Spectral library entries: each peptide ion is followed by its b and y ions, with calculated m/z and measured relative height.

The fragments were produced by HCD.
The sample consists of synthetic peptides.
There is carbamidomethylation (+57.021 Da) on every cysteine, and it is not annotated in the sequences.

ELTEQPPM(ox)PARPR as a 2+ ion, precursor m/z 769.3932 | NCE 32
175.119 = 40 [y1]
243.134 = 34 [b2]
272.172 = 71 [y2]
344.182 = 37 [b3]
420.729 = 11 [y7++]
428.273 = 11 [y3]
469.255 = 100 [y8++]
473.224 = 27 [b4]
533.285 = 56 [y9++]
596.363 = 35 [y5]
597.806 = 15 [y10++]
601.283 = 39 [b5]
648.330 = 21 [y11++]
698.336 = 18 [b6]
704.872 = 42 [y12++]
840.451 = 18 [y7]
937.504 = 73 [y8]
1266.615 = 10 [b11]

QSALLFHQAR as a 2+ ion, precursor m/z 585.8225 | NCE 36
175.119 = 22 [y1]
216.098 = 36 [b2]
246.156 = 12 [y2]
287.135 = 22 [b3]
329.675 = 8 [y5++]
374.215 = 23 [y3]
386.217 = 4 [y6++]
400.219 = 3 [b4]
478.277 = 4 [y8++]
511.274 = 68 [y4]
658.342 = 100 [y5]
771.426 = 73 [y6]
884.510 = 35 [y7]
955.547 = 38 [y8]
1042.579 = 17 [y9]

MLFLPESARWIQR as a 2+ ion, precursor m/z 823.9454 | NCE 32
175.119 = 52 [y1]
245.132 = 80 [b2]
303.178 = 7 [y2]
392.200 = 100 [b3]
416.262 = 2 [y3]
458.759 = 30 [y7++]
505.284 = 7 [b4]
571.807 = 35 [y9++]
602.341 = 13 [y4]
628.349 = 18 [y10++]
701.883 = 26 [y11++]
758.425 = 10 [y12++]
916.511 = 2 [y7]
1045.554 = 9 [y8]
1142.607 = 34 [y9]
1255.691 = 2 [y10]
1344.713 = 2 [b11]
1472.772 = 19 [b12]